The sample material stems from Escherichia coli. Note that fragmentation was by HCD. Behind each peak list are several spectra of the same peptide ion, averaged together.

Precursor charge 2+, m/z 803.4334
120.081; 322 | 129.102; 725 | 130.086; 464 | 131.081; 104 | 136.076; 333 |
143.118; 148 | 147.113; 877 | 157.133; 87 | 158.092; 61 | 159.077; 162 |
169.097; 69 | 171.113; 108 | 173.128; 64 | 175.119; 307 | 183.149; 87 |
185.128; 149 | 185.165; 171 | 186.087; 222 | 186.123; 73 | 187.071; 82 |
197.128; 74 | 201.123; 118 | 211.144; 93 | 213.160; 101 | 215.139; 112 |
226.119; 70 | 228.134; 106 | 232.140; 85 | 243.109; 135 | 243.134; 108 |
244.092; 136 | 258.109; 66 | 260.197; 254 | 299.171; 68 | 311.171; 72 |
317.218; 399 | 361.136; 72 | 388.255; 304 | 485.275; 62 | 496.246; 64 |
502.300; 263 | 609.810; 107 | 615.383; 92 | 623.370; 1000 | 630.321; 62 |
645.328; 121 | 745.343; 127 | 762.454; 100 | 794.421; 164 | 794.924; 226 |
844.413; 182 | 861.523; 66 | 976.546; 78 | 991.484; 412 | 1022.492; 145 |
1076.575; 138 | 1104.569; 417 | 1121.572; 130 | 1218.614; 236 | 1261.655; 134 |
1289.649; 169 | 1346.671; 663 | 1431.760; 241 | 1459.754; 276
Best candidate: SASDIRDVFINAGIK
How sure: confident, 99%
Monoisotopic mass: 1604.8522 Da | Share of listed intensity explained: 78% | Protein's organism: Escherichia coli | Order taken from the database: S1-A2, S3-D4, I5-R6
Labelled peaks: 120.081: imm. F | 129.102: y1-H2O | 130.086: y1-NH3 | 131.081: a2 | 143.118: internal-GI-CO | 147.113: y1 | 158.092: internal-NA-CO | 159.077: b2 | 171.113: internal-GI | 186.087: internal-NA | 228.134: internal-IN | 243.109: internal-NAG | 260.197: y2 | 299.171: internal-INA | 317.218: y3 | 361.136: b4 | 388.255: y4 | 485.275: y5-NH3 | 496.246: b9^2 | 502.300: y5 | 609.810: b11^2 | 615.383: y6 | 623.370: y11^2 | 630.321: b6 | 645.328: b12^2 | 745.343: b7 | 762.454: y7 | 794.421: prec-H2O^2 | 794.924: prec-NH3^2 | 844.413: b8 | 861.523: y8 | 976.546: y9 | 991.484: b9 | 1076.575: a10 | 1104.569: b10 | 1218.614: b11 | 1261.655: a12 | 1289.649: b12 | 1346.671: b13 | 1431.760: a14 | 1459.754: b14